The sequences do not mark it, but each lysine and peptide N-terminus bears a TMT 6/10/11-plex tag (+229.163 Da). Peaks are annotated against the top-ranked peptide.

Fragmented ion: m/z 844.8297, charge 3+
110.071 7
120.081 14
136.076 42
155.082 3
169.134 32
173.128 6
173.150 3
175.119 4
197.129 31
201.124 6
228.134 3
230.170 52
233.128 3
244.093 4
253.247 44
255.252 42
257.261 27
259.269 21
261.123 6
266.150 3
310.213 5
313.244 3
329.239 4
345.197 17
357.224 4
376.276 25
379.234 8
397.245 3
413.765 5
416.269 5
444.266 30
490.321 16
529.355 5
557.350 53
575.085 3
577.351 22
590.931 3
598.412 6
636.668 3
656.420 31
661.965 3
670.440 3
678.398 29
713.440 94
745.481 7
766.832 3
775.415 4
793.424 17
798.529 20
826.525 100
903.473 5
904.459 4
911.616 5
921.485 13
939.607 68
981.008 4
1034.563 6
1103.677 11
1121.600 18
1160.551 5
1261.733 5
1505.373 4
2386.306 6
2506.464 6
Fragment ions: 136.076 = Y immonium | 169.134 = int(PV-CO) | 173.128 = int(IS-CO) | 197.129 = int(PV) | 201.124 = int(IS) | 230.170 = whole tag | 233.128 = int(YP-CO) | 244.093 = int(QD) | 261.123 = int(YP) | 310.213 = int(PVI) | 345.197 = b1 | 376.276 = y1 | 397.245 = int(PVIS) | 416.269 = a2 | 444.266 = b2 | 490.321 = y2 | 529.355 = a3 | 557.350 = b3 | 577.351 = y3 | 656.420 = b4 | 678.398 = y4 | 713.440 = b5 | 775.415 = y5-H2O | 793.424 = y5 | 798.529 = a6 | 826.525 = b6 | 903.473 = y6-H2O | 904.459 = y6-NH3 | 911.616 = a7 | 921.485 = y6 | 939.607 = b7 | 1034.563 = y7 | 1121.600 = y8
Shortlist:
- DVIVGLLYPVISLQDTSNK | secure, 99%
Molecular formula: C110[13C]8H196N24[15N]2O34; Mass error: +2.2 ppm; Bonds covered: 15 of 18; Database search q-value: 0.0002; Protein match: Proteasome activator subunit 4 (KIW84_054632, A0A9D4WVV0); Organism: Pisum sativum; Observed mass: 2531.467 Da; Order not fixed by the main ion series: Y8-I11

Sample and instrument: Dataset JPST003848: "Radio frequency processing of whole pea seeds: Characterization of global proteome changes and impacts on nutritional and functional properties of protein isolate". This one is from Lathyrus oleraceus subsp. oleraceus. Protease used: trypsin. Acquired on Q Exactive.